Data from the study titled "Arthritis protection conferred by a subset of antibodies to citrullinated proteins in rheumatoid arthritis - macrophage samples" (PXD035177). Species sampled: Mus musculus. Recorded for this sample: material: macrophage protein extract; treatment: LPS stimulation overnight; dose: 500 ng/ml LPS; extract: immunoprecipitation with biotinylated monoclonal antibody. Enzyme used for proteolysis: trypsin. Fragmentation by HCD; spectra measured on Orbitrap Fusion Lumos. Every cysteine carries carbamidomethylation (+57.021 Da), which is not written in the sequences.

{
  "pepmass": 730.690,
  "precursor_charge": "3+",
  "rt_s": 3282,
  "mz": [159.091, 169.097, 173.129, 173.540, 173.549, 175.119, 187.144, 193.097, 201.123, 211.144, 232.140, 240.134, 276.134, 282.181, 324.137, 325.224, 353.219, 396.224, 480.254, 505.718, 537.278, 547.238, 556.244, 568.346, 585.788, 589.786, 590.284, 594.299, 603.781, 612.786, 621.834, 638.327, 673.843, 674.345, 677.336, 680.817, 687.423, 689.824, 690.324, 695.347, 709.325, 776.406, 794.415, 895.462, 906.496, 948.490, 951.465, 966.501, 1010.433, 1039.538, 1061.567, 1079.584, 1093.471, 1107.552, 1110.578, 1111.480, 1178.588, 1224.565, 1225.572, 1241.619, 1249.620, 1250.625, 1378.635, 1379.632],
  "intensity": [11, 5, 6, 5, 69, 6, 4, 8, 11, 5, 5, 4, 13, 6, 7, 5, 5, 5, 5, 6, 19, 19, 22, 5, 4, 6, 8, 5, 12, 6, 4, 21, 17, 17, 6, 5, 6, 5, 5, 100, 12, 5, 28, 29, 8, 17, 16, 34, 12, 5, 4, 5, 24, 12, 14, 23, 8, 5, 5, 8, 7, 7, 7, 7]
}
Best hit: AGHSLQDWDTIATVGTGTFGR, high
Modifications: none | Elemental formula: C95H144N28O32 | Bonds covered: 13 of 20 | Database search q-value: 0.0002 | Protein match: cAMP-dependent protein kinase catalytic subunit PRKX (Prkx, Q922R0) | Location: 39-59 | Protein's organism: Mus musculus | Neutral mass: 2189.048 Da
Annotation:
  159.091 immonium W
  173.129 internal SL-CO
  175.119 y1
  201.123 internal SL
  232.140 y2
  480.254 y4
  505.718 b9 2+
  537.278 y5
  547.238 b10-H2O 2+
  556.244 b10 2+
  594.299 b6
  603.781 b11-H2O 2+
  612.786 b11 2+
  638.327 y6
  677.336 y7-H2O
  689.824 b13-H2O 2+
  690.324 b13-H2O 2+ iso1
  695.347 y7
  709.325 b7
  776.406 y8-H2O
  794.415 y8
  895.462 y9
  948.490 y10-H2O
  966.501 y10
  1010.433 b9
  1061.567 y11-H2O
  1079.584 y11
  1093.471 b10-H2O
  1111.480 b10
  1224.565 b11
  1225.572 b11 iso1
  1378.635 b13-H2O
  1379.632 b13-NH3